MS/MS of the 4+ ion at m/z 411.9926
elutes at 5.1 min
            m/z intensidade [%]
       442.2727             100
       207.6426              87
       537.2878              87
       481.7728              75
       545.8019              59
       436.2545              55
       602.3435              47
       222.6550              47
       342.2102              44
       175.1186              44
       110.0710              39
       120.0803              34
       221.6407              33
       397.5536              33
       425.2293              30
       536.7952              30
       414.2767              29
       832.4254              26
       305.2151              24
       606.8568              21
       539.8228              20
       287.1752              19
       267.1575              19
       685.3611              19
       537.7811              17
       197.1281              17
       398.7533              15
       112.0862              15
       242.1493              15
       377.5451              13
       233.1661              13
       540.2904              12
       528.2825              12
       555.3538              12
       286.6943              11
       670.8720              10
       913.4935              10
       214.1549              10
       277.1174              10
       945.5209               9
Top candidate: [TMTpro]-HLQLFEELRR 0.99
Chemical formula: C68[13C]7H122N20[15N]2O19
Theoretical neutral mass: 1643.9432 Da
Precursor mass error: -1.2 ppm
Share of listed intensity explained: 71%
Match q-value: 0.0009
Source protein: Pyruvate kinase PKM (PKM, P14618)
Protein's organism: Homo sapiens
Precursor neutral mass: 1643.941 Da
Termini: one end was not made by the enzyme
Stretches of unproven order: F5-E6, L8-R9
Fragment assignments: y1+ at 175.1186 | y3++ at 222.6550 | y4++ at 287.1752 | y6++ at 425.2293 | y7++ at 481.7728 | y8++ at 545.8019 | y9++ at 602.3435 | b1+ at 442.2727 | b1++ at 221.6407 | b2+ at 555.3538 | b3++ at 342.2102 | b4++ at 398.7533 | y5-NH3+ at 685.3611 | y6-NH3+ at 832.4254 | y7-NH3+ at 945.5209 | y8-H2O++ at 536.7952 | y8-NH3++ at 537.2878 | a1+ at 414.2767 | internal LQ-CO at 214.1549 | internal LQ at 242.1493 | internal FE at 277.1174 | immonium H at 110.0710 | immonium R-NH3 at 112.0862 | immonium F at 120.0803 | cleaved tag at 305.2151

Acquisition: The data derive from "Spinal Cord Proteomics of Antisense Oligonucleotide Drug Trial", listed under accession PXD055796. This one is from Homo sapiens. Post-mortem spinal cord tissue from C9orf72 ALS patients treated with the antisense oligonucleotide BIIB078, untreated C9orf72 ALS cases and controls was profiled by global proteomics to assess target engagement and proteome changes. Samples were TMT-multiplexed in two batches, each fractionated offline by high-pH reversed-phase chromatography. Experimental condition: run type: fraction series; material: spinal cord tissue; extract: high-pH reversed-phase peptide fraction; fraction: 05. Peptides were generated by digestion with trypsin. Recorded with HCD fragmentation (instrument: Orbitrap Astral).